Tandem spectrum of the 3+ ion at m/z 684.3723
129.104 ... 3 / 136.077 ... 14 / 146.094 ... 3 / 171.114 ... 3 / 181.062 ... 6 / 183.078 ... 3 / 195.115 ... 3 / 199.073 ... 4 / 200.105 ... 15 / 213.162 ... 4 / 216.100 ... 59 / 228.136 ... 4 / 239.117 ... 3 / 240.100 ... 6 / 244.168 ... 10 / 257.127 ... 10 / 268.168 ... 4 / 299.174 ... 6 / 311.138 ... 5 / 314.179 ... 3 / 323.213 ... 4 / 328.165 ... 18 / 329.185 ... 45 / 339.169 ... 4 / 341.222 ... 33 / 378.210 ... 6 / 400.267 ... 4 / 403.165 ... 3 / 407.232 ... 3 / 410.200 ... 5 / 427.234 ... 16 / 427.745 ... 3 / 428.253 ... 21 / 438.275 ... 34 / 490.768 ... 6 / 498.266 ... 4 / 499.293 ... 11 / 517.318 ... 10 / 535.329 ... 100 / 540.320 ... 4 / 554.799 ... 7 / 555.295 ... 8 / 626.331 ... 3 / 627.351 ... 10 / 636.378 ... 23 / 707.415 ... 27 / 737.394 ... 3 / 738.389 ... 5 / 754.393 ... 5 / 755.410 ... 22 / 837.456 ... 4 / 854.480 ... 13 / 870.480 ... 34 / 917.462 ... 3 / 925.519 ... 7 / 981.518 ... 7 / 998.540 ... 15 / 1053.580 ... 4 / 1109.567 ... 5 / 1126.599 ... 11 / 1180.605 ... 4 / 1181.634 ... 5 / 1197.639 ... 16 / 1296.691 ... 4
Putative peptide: SQLVAQQVAQQYATPPPPK
Probability: 99%
Runners-up: none found
Mods: none | Share of listed intensity explained: 88% | Bonds covered: 16 of 18 | Taxon: Homo sapiens
Identified fragments: y1-18 = 129.104; imm(Y) = 136.077; y3(2+) = 171.114; int PP = 195.115; b2-17 = 199.073; int AQ = 200.105; int LV = 213.162; b2 = 216.100; int QV = 228.136; y2 = 244.168; int QQ = 257.127; y5(2+) = 268.168; int VAQ = 299.174; y3-18 = 323.213; int AQQ = 328.165; b3 = 329.185; y3 = 341.222; y8-17(2+) = 427.234; b4 = 428.253; y4 = 438.275; y9-18(2+) = 490.768; b5 = 499.293; y5 = 535.329; y10-18(2+) = 554.799; y10-17(2+) = 555.295; b6 = 627.351; y6 = 636.378; y7 = 707.415; b7-18 = 737.394; b7-17 = 738.389; b7 = 755.410; b8-17 = 837.456; b8 = 854.480; y8 = 870.480; b9 = 925.519; y9-17 = 981.518; y9 = 998.540; b10 = 1053.580; y10-17 = 1109.567; y10 = 1126.599; y11-17 = 1180.605; b11 = 1181.634; y11 = 1197.639

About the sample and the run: Sample origin: Homo sapiens. Fragmentation | HCD.